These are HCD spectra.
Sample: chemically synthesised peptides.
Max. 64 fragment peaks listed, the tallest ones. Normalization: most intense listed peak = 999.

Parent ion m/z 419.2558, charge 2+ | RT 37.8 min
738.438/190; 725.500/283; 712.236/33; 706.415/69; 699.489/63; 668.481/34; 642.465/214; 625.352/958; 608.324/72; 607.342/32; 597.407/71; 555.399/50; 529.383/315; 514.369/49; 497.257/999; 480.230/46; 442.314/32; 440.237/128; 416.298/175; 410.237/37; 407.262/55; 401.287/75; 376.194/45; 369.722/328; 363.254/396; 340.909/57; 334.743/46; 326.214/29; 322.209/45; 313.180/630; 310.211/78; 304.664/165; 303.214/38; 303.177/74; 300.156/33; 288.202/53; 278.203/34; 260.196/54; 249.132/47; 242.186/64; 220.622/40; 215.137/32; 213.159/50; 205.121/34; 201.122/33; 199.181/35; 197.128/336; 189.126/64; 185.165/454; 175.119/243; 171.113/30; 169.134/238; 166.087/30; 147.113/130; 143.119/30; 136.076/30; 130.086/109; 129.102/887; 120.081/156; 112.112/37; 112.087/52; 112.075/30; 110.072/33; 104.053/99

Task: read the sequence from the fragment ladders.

Neutral mass 836.497 Da (precursor m/z 419.2558, 2+).

Here is the y series, read from the C-terminus and starting from water plus a proton (19.018):
y1 175.119: +156.101 = R
y2 303.177: +128.058 = Q
y3 440.237: +137.060 = H
y4 497.257: +57.020 = G
y5 625.352: +128.095 = K
y6 738.438: +113.086 = L/I
Delta (MH+ - last y): 99.07 = V

Match: VLKGHQR, calculated mass 836.498 Da. These steps cannot tell L from I.

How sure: 99%
Annotated peaks:
110.072: Imm-H
112.087: Imm-R-NH3
175.119: y1
185.165: a2
213.159: b2
242.186: internal LK
249.132: y4++
303.177: y2
304.664: y5-NH3++
313.180: y5++
369.722: y6++
440.237: y3
480.230: y4-NH3
497.257: y4
608.324: y5-NH3
625.352: y5
738.438: y6